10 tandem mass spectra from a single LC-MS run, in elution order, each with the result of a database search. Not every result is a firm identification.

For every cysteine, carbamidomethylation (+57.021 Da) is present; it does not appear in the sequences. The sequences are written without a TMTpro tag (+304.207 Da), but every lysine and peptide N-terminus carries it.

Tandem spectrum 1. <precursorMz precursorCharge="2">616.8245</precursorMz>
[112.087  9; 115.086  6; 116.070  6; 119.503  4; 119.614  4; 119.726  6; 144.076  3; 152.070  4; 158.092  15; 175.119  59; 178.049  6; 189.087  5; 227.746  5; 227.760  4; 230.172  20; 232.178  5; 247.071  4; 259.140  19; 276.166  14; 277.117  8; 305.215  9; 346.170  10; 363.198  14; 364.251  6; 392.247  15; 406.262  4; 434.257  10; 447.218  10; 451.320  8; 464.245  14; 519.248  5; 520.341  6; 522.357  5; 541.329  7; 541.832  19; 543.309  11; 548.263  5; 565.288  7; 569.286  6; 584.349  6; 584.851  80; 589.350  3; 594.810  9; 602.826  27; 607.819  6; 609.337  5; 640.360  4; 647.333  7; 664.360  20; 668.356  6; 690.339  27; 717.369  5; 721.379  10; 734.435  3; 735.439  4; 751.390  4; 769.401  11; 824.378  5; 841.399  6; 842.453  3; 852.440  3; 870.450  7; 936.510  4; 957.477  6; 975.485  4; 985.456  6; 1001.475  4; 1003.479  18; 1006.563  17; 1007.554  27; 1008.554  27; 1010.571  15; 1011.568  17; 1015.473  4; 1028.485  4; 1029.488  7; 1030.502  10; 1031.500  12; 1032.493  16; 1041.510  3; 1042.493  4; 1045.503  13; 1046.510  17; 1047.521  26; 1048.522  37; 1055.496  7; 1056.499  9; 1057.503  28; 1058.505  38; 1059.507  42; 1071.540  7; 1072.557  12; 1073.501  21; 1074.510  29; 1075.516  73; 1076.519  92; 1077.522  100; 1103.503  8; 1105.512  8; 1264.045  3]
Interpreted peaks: no assignments
Ranked matches: none found
Measured neutral mass: 1231.634 Da

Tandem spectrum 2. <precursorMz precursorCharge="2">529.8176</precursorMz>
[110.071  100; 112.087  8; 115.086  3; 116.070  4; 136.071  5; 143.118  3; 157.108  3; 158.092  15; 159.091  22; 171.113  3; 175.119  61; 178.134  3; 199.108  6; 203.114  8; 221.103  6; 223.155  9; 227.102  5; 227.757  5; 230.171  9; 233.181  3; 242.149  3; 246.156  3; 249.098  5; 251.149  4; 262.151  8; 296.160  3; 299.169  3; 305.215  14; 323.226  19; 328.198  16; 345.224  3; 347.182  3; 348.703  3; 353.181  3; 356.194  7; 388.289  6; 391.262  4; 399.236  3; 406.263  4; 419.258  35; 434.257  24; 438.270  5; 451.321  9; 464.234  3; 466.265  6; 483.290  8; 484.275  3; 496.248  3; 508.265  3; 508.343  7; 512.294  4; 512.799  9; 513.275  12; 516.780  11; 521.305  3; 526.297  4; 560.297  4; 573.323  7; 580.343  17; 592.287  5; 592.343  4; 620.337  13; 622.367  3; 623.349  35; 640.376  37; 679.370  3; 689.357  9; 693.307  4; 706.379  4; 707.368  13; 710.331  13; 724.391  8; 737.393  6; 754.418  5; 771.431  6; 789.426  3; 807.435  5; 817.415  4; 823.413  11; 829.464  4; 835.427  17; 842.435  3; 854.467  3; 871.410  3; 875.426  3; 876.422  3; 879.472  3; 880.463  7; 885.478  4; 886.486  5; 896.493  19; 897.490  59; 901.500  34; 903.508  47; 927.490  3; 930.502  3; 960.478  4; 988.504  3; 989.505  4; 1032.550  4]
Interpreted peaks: no assignments
Ranked matches: unidentified
Measured neutral mass: 1057.621 Da

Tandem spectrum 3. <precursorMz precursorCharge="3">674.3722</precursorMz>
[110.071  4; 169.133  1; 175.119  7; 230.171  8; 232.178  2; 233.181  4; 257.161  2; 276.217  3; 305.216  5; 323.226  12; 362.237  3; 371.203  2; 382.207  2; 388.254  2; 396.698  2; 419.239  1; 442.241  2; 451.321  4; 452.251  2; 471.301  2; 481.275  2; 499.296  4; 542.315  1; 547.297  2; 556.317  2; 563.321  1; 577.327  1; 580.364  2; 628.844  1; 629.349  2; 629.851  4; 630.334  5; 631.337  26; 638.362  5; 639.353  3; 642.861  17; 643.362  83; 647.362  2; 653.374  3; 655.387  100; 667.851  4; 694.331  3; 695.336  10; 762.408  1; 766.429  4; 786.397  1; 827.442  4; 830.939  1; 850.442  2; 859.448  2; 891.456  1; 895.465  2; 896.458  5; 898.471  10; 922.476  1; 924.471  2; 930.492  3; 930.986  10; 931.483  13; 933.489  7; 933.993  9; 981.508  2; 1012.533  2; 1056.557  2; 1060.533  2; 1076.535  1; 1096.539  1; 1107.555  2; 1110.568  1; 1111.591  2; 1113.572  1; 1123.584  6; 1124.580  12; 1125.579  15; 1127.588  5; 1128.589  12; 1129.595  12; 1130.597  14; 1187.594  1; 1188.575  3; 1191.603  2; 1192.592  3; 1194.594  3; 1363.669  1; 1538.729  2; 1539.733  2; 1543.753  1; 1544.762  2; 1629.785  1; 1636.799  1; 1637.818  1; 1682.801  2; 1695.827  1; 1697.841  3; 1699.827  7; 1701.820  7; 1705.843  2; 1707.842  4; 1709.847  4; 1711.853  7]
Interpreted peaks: no assignments
Ranked matches: unassigned
Measured neutral mass: 2020.095 Da
A peptide near this m/z would explain some peaks: M(ox)AGDPVANVR (2+, m/z 675.36): 175.119 -> y1, 655.387 -> y6, 695.336 -> b4, 827.442 -> y8, 891.456 -> b6, 898.471 -> y9, 1076.535 -> b8

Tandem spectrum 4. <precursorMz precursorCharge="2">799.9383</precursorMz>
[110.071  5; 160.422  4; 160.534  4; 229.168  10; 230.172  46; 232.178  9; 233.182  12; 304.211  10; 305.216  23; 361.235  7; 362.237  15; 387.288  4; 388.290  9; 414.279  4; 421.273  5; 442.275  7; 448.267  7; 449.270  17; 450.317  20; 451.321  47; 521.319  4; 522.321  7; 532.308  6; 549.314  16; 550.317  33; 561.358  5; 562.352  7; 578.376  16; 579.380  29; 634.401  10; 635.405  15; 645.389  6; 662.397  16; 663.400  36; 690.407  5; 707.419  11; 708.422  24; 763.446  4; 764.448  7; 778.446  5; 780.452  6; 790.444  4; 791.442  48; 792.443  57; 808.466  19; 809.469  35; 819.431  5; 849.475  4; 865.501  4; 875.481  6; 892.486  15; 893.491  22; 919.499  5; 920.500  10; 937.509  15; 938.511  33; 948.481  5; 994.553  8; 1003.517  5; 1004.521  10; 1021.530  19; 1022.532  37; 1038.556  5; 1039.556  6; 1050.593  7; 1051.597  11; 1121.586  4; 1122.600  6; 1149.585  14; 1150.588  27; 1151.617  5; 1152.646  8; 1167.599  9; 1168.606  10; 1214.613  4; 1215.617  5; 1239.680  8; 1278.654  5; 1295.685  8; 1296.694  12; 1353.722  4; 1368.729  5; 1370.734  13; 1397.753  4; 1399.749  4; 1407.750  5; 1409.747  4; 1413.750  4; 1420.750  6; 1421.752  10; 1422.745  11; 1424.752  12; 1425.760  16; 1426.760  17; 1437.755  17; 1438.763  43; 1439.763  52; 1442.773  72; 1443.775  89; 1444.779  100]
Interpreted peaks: 110.071 -> immonium H, 305.216 -> whole tag, 414.279 -> a1, 442.275 -> b1, 451.321 -> y1, 562.352 -> y2-H2O, 662.397 -> a3, 780.452 -> y4, 791.442 -> a4, 819.431 -> b4, 948.481 -> b5, 1038.556 -> y6-H2O, 1039.556 -> y6-H2O M+1
Ranked matches: {"HTFEEAEK": "very low"}
Measured neutral mass: 1597.862 Da

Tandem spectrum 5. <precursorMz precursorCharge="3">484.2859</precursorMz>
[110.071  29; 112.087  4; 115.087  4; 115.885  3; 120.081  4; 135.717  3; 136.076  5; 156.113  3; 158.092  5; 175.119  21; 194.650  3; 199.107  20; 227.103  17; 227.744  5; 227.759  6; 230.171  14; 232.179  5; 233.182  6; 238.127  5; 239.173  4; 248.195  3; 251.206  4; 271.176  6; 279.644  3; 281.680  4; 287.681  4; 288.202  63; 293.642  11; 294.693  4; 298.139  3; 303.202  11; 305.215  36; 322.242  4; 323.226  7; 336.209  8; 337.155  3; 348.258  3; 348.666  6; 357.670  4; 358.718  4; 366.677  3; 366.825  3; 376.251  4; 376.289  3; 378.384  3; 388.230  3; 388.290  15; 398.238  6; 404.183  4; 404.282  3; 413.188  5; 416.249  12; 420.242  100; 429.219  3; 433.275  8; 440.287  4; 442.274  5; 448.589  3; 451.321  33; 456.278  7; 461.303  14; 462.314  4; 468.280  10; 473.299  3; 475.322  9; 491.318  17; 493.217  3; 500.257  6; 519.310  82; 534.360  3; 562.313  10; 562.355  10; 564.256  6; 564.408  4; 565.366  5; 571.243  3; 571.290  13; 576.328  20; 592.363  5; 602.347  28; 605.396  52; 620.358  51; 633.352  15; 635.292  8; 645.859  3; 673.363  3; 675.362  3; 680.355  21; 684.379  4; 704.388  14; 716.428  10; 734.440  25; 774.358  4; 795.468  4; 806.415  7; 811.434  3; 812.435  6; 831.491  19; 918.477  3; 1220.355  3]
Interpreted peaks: no assignments
Ranked matches: no reliable match
Measured neutral mass: 1449.836 Da

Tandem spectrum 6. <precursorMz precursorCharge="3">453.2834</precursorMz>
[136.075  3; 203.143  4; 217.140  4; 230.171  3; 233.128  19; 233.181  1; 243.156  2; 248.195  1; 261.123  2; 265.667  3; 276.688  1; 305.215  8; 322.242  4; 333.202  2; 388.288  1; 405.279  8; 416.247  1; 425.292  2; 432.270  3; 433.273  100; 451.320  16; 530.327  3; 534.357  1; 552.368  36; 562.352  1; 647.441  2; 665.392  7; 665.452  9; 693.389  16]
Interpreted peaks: no assignments
Ranked matches: no peptide assigned
Measured neutral mass: 1356.828 Da

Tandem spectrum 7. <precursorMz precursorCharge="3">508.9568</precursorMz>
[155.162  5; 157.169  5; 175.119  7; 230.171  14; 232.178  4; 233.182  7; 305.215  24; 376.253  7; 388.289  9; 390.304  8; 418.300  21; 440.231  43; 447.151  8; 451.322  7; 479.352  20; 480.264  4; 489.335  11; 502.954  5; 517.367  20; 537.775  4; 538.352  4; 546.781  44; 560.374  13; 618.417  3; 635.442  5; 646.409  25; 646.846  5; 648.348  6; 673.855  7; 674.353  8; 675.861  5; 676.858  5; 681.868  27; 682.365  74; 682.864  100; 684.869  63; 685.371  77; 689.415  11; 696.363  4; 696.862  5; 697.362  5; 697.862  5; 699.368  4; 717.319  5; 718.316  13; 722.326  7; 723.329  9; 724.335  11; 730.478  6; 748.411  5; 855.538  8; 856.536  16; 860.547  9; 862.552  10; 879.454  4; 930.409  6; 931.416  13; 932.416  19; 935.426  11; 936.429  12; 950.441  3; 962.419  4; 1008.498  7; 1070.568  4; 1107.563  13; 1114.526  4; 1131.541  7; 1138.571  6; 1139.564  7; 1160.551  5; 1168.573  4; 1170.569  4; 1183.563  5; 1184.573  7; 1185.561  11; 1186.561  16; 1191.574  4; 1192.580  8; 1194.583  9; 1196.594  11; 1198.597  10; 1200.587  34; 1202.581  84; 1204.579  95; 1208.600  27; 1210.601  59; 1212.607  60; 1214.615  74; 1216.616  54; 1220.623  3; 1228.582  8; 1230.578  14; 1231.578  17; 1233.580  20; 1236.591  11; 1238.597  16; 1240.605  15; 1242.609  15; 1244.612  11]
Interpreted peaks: no assignments
Ranked matches: unknown
Measured neutral mass: 1523.849 Da

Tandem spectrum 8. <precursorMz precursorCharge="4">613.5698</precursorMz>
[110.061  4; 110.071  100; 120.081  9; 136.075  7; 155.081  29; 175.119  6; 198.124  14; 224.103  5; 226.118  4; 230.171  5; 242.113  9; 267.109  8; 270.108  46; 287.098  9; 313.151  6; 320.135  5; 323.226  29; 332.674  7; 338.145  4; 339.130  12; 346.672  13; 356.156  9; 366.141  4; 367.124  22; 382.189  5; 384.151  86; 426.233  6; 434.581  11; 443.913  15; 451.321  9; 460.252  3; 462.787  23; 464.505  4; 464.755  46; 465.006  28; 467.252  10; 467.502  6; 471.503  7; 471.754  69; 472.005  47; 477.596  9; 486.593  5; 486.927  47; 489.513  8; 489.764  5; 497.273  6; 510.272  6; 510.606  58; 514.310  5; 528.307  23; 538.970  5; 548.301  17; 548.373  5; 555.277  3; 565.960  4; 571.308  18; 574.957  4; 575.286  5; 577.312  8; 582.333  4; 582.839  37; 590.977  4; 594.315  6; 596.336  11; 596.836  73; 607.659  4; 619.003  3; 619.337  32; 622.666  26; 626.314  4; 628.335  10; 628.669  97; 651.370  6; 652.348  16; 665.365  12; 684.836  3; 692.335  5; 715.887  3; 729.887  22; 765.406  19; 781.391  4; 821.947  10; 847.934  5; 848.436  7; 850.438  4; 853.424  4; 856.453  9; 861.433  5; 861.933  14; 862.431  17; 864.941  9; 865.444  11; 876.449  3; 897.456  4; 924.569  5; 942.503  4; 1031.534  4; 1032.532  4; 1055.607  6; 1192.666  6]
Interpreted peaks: no assignments
Ranked matches: unknown
Measured neutral mass: 2450.250 Da

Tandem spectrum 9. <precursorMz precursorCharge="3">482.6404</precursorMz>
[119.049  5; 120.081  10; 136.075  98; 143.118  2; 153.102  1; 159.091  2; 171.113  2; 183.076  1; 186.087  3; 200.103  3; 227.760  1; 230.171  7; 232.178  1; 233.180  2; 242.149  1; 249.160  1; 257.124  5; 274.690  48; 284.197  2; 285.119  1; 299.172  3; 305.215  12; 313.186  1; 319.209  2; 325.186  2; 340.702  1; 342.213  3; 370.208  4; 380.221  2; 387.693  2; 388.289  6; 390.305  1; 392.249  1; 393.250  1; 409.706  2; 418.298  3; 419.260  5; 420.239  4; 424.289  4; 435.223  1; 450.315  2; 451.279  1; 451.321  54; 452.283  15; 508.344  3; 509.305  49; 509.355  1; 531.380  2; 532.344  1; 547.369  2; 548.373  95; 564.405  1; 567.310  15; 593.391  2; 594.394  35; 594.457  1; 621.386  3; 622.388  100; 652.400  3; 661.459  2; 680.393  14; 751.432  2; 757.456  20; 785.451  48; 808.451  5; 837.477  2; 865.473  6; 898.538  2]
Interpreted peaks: 120.081 -> immonium F, 136.075 -> immonium Y, 143.118 -> int(GL-CO), 171.113 -> int(GL), 274.690 -> y2++, 305.215 -> whole tag, 424.289 -> a1, 451.321 -> y1, 452.283 -> b1, 509.305 -> b2, 548.373 -> y2, 594.394 -> a3, 622.388 -> b3, 661.459 -> y3, 757.456 -> a4, 785.451 -> b4, 898.538 -> b5
Ranked matches: {"FGLYLPK": "moderate"}
Measured neutral mass: 1444.899 Da

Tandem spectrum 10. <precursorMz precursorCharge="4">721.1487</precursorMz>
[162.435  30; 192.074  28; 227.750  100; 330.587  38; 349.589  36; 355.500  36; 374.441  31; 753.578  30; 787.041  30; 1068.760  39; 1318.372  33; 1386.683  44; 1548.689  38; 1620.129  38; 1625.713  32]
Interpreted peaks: no assignments
Ranked matches: none found
Measured neutral mass: 2880.566 Da

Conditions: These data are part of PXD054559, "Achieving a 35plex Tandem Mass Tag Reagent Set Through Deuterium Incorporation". Sample species: Homo sapiens. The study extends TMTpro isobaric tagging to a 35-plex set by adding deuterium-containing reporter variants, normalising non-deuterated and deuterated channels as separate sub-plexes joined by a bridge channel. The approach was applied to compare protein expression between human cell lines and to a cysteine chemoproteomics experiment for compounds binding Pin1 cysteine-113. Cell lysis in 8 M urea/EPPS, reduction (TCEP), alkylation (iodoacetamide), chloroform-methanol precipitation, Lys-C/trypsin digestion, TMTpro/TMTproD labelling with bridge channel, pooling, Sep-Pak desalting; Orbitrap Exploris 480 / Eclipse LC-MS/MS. Recorded for this sample: material: cells. Proteolytic enzyme: trypsin. The peptide ions were fragmented by HCD.